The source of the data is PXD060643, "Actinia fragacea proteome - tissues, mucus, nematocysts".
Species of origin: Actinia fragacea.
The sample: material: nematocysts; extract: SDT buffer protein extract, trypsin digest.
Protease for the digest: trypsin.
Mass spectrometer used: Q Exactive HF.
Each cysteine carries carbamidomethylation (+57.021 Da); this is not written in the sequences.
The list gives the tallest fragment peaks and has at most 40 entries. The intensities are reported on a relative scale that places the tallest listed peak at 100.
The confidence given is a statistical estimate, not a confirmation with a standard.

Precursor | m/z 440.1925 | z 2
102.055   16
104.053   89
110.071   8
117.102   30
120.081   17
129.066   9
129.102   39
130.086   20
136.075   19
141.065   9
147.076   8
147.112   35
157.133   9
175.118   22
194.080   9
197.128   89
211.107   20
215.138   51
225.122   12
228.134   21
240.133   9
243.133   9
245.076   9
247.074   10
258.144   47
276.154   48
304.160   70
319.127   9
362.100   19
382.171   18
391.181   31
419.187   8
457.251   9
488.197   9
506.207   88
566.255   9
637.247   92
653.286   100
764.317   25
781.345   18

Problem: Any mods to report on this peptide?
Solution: Modifications to report: none.

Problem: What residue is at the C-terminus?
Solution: Lysine (K)

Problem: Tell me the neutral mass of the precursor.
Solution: It comes to 878.370 Da, via (m/z − 1.00728) × 2.

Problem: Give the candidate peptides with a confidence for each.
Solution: ELMDDEK
Chance of being right: 99%

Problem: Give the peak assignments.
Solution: [(637.247, "y5"), (104.053, "imm M"), (506.207, "y4"), (215.138, "a2"), (276.154, "y2"), (258.144, "y2-H2O"), (129.102, "y1-H2O"), (147.112, "y1"), (391.181, "y3"), (130.086, "y1-NH3"), (362.100, "internal MDD"), (102.055, "a1"), (225.122, "b2-H2O"), (247.074, "internal MD"), (245.076, "internal DE"), (488.197, "y4-H2O"), (319.127, "y5++"), (243.133, "b2")]
Apparently also in the isolation window: VQSFDER/2 at m/z 440.71, with y1 175.118, b2 228.134, y2 304.160, y3 419.187, y4 566.255, y5 653.286, y6 781.345